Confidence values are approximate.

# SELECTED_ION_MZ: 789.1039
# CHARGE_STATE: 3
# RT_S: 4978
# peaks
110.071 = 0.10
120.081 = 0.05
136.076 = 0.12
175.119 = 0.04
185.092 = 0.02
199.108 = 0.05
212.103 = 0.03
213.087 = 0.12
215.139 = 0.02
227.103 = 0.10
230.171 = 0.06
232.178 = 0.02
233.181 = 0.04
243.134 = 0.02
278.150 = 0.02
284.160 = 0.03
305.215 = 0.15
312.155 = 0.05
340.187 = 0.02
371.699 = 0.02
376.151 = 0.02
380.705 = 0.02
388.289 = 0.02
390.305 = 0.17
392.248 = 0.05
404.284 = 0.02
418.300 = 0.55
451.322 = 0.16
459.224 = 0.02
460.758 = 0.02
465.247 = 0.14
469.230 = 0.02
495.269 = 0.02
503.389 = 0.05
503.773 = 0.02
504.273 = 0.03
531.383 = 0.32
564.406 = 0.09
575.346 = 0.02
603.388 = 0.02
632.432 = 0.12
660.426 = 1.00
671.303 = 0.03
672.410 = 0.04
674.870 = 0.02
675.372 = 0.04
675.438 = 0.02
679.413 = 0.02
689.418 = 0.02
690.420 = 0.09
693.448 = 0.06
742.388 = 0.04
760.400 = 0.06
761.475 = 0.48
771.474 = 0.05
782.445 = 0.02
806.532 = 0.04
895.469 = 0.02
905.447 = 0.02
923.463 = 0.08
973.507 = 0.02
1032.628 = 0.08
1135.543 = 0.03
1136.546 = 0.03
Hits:
#1 [TMTpro]-C[Carbamidomethyl]PPTYPDVVPEIELK[TMTpro], probability 0.99
Calculated mass: 2364.2896 Da | Error: +0.1 ppm | Explained intensity: 22% | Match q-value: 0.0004 | Observed mass: 2364.290 Da | Stretches of unproven order: P2-T4, P6-D7, P10-E11
Peak annotations: imm Y = 136.08, intact tag = 305.22, y1 = 451.32, b1 = 465.25, y2 = 564.41, y3-H2O = 675.44, y3 = 693.45, b4-H2O = 742.39, b4 = 760.40, y4 = 806.53, a5 = 895.47, b5-H2O = 905.45, b5 = 923.46, y6 = 1032.63, b7 = 1135.54, b7 isotope = 1136.55

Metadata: Taxon: Homo sapiens. The sample: material: cells. Enzyme used for proteolysis: trypsin. Which fragmentation method? HCD.